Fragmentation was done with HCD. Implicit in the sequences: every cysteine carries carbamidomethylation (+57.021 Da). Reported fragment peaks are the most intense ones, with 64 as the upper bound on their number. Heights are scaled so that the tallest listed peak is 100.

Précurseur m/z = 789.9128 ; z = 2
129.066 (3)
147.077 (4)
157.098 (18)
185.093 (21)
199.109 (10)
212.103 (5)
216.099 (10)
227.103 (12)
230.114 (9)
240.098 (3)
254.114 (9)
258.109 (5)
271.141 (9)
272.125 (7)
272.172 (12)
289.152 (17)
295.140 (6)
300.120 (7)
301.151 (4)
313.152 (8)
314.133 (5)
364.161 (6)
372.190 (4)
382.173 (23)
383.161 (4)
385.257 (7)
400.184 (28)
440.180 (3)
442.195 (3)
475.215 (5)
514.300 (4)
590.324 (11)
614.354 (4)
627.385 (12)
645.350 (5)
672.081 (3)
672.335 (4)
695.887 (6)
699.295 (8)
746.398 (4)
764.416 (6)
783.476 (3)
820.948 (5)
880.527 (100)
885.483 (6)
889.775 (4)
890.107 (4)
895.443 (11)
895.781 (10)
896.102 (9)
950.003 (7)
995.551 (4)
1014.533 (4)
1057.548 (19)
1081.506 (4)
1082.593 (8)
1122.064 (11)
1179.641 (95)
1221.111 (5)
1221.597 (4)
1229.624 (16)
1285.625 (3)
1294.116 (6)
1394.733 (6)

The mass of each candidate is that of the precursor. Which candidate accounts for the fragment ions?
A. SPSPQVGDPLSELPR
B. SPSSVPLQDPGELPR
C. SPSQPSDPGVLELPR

C: SPSQPSDPGVLELPR.

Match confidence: confident
What each peak is: 157.098 (a2), 185.093 (b2), 216.099 (internal SQ), 254.114 (b3-H2O), 272.125 (b3), 272.172 (y2), 295.140 (internal PSQ-H2O), 300.120 (internal PSD), 313.152 (internal PSQ), 372.190 (a4), 382.173 (b4-H2O), 383.161 (b4-NH3), 385.257 (y3), 400.184 (b4), 514.300 (y4), 590.324 (y11^2), 627.385 (y5), 645.350 (y12-H2O^2), 699.295 (b7), 746.398 (y14^2), 783.476 (y7), 880.527 (y8), 995.551 (y9), 1082.593 (y10), 1179.641 (y11), 1394.733 (y13)